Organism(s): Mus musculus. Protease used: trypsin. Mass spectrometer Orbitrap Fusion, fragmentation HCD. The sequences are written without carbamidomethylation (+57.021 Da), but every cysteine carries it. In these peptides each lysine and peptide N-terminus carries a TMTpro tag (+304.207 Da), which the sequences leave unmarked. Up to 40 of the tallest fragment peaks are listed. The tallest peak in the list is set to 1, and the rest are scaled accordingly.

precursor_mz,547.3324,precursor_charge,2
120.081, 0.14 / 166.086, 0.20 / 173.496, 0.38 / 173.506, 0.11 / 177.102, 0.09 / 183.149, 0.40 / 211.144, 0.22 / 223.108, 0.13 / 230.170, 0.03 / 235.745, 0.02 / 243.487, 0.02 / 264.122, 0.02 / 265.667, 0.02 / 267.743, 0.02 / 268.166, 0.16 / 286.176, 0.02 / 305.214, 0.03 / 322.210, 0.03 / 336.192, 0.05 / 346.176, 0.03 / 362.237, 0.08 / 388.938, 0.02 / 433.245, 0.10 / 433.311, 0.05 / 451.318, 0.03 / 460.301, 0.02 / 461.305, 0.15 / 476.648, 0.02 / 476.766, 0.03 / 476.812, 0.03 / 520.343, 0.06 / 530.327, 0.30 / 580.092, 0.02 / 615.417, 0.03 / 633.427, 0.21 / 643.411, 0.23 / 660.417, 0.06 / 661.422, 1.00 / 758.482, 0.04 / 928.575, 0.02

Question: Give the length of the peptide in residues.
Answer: The peptide has 8 residues.

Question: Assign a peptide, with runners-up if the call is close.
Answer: GVSLPLGF
Chance of being right: 99%

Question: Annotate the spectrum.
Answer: 120.081 (imm. F), 166.086 (y1), 183.149 (internal LP-CO), 211.144 (internal LP), 223.108 (y2), 268.166 (internal PLG), 305.214 (tag ion), 336.192 (y3), 362.237 (b1), 433.245 (y4), 433.311 (a2), 461.305 (b2), 520.343 (a3), 530.327 (b3-H2O), 633.427 (a4), 643.411 (b4-H2O), 661.422 (b4), 758.482 (b5), 928.575 (b7)

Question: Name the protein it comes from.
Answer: Hexokinase-2 (Hk2, O08528), residues 593 to 600.

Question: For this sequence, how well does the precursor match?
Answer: Calculation gives m/z 547.3325, hence an error of -0.1 ppm.

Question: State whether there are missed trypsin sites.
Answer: The peptide contains none.

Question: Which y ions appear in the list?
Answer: y1, y2, y3 and y4.